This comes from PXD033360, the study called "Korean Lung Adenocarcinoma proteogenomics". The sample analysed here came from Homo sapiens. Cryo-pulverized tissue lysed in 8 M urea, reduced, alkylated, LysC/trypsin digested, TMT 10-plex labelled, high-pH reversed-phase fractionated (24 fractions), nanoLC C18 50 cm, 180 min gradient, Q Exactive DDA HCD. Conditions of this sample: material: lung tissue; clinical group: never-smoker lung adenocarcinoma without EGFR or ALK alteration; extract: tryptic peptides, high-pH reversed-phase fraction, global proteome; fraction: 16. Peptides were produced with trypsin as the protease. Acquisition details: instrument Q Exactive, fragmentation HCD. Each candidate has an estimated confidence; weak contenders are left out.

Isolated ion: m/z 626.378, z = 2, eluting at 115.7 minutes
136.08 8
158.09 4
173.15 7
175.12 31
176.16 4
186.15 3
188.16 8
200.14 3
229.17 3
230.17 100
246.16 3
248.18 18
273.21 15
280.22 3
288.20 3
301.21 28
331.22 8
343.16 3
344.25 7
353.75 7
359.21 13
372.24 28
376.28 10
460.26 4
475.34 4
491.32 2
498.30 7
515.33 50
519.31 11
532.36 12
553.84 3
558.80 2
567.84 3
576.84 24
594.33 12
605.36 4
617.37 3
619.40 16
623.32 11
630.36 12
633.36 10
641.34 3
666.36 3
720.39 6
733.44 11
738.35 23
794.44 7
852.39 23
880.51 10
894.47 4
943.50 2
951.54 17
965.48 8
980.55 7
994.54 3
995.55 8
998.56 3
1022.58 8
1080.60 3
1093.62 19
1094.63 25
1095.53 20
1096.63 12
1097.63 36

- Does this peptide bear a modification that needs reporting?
  Yes. To be listed: a TMT 6/10/11-plex tag on the N-terminus and a TMT 6/10/11-plex tag on K7.

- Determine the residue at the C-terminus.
  It is valine (V).

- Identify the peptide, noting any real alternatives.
  (tmt)-AAFNSGK(tmt)V
Probability: 99%
Other candidates: -

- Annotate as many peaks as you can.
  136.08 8 ?
158.09 4 ?
173.15 7 ?
175.12 31 ?
176.16 4 ?
186.15 3 ?
188.16 8 ?
200.14 3 ?
229.17 3 ?
230.17 100 whole tag
246.16 3 ?
248.18 18 ?
273.21 15 a1
280.22 3 ?
288.20 3 ?
301.21 28 b1
331.22 8 ?
343.16 3 ?
344.25 7 a2
353.75 7 ?
359.21 13 ?
372.24 28 b2
376.28 10 ?
460.26 4 ?
475.34 4 y2
491.32 2 a3
498.30 7 ?
515.33 50 ?
519.31 11 b3
532.36 12 y3
553.84 3 ?
558.80 2 ?
567.84 3 b7++
576.84 24 ?
594.33 12 ?
605.36 4 a4
617.37 3 prec-H2O++
619.40 16 y4
623.32 11 ?
630.36 12 ?
633.36 10 b4
641.34 3 ?
666.36 3 ?
720.39 6 b5
733.44 11 y5
738.35 23 ?
794.44 7 ?
852.39 23 ?
880.51 10 y6
894.47 4 ?
943.50 2 ?
951.54 17 y7
965.48 8 ?
980.55 7 ?
994.54 3 ?
995.55 8 ?
998.56 3 ?
1022.58 8 ?
1080.60 3 ?
1093.62 19 ?
1094.63 25 ?
1095.53 20 ?
1096.63 12 ?
1097.63 36 ?

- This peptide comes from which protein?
  Glyceraldehyde-3-phosphate dehydrogenase (GAPDH, P04406), residues 21 to 28.

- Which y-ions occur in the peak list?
  y2, y3, y4, y5, y6 and y7.

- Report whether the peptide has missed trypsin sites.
  missed=1; after K7.

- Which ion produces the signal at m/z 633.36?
  m/z 633.36 is due to b4, that is, the first 4 residues (AAFN), charge 1+.